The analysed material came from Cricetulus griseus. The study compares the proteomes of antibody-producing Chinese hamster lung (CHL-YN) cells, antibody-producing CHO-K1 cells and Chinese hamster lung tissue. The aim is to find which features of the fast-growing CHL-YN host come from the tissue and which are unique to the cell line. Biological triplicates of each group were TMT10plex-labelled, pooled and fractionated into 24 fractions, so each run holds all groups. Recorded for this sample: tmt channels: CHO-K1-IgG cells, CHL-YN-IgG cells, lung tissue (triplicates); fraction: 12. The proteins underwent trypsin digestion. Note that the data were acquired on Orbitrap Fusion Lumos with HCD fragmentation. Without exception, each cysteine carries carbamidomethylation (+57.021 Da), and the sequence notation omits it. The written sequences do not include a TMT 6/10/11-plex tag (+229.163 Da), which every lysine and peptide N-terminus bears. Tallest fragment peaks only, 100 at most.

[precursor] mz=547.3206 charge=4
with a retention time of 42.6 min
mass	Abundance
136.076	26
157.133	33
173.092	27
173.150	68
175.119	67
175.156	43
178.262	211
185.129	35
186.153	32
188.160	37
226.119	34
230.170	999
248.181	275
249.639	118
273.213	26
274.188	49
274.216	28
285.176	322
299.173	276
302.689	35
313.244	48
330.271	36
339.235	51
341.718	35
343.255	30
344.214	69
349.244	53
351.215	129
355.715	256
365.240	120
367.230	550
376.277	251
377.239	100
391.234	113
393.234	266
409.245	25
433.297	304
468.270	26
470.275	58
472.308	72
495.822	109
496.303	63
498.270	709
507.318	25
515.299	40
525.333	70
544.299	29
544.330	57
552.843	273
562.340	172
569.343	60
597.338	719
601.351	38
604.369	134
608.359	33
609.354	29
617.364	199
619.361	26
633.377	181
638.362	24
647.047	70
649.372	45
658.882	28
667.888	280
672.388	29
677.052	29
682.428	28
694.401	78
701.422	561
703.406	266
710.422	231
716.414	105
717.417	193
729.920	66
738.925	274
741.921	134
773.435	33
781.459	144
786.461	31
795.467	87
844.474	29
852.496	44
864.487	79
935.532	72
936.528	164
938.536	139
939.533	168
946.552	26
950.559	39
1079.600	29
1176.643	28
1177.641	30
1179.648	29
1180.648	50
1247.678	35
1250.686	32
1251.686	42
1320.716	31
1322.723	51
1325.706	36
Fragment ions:
internal LA-CO	157.133
internal AT	173.092
internal LA	185.129
cleaved tag	230.170
b2^2	249.639
b3^2	299.173
a1	339.235
b4^2	355.715
b1	367.230
y1	376.277
b5^2	391.234
y2	433.297
b7-H2O^2	468.270
a2	470.275
internal NK	472.308
y5^2	495.822
b2	498.270
y3-H2O	544.330
y6^2	552.843
y3	562.340
a3	569.343
b3	597.338
internal ENK	601.351
y7-H2O^2	608.359
y7^2	617.364
y4	633.377
y8-H2O^2	658.882
y8^2	667.888
internal ENKA	672.388
a4	682.428
y9-H2O^2	694.401
y9^2	703.406
b4	710.422
y10-H2O^2	729.920
y10^2	738.925
b5	781.459
y11-H2O^2	786.461
y11^2	795.467
b6	852.496
b7-H2O	935.532
Call: HMVLAATENKAEGK (prob. 99%)
Molecular formula: C87[13C]12H167N22[15N]3O27S | Theoretical neutral mass: 2185.2498 Da | Mass error: +1.6 ppm | Matched intensity: 61% | Bond coverage: 13 of 13 | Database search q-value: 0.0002 | Residues the ladder does not order: none